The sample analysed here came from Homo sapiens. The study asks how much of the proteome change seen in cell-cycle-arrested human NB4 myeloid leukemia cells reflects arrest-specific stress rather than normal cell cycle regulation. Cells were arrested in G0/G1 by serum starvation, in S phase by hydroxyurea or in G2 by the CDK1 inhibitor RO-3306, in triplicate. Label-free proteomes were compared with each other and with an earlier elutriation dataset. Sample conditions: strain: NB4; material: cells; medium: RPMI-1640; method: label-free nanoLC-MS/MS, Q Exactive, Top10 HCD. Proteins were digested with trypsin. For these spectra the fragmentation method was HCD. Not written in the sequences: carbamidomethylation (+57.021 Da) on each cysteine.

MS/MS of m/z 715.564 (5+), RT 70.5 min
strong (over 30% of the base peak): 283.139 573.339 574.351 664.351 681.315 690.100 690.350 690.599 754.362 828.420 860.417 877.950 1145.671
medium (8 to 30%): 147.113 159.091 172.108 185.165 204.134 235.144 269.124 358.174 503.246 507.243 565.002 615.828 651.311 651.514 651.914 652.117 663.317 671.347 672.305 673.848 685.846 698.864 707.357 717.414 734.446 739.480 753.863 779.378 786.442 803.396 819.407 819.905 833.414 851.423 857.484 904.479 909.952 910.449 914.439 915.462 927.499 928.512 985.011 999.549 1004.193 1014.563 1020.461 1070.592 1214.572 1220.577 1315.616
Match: TPLSAAAHTHPVYCVNVVGTQNAHNLISISTDGK with an M+1 precursor (0.90)
Formula: C154H246N46O50S
Calculated mass: 3571.7842 Da
Cleavages seen: 10 of 33
Species: Homo sapiens
Precursor neutral mass: 3572.784 Da (M+1 peak)
Residues whose order the peaks leave open: T1-Y13, G19-I27, S28-I29, S30-D32
Annotated peaks:
147.113	y1
204.134	y2
507.243	y5
673.848	b13²⁺
707.357	y7
753.863	b14²⁺
754.362	b14²⁺ iso1
803.396	b15²⁺
819.905	y16-NH3²⁺
828.420	y16²⁺
860.417	b16²⁺
877.950	y17²⁺
909.952	b17²⁺
910.449	b17²⁺ iso1